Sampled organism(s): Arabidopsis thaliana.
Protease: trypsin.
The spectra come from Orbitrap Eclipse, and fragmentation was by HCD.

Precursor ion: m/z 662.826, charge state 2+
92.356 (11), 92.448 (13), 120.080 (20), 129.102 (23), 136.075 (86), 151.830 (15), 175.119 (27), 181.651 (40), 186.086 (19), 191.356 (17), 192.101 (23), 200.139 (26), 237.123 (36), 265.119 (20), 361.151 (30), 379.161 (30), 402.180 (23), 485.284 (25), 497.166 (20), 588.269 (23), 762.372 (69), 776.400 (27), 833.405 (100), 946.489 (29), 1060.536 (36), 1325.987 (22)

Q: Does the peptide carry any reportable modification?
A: The answer is no.

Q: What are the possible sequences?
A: YTNLATWNWR
Assignment confidence: near certain, 99%

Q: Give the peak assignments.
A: y1 +R at 175.12 | y5 at 762.37 | y6 +A at 833.41 | y7 +L at 946.49 | y8 +N at 1060.54 | b2 +YT at 265.12 | b3 +N at 379.16 | b3-H2O at 361.15 | a2 at 237.12 | internal-TWN at 402.18 | imm Y at 136.08

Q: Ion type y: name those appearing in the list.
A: y1, y5, y6, y7 and y8.

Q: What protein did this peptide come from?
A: Omega-6 fatty acid desaturase, chloroplastic (FAD6, P46312), residues 395 to 404.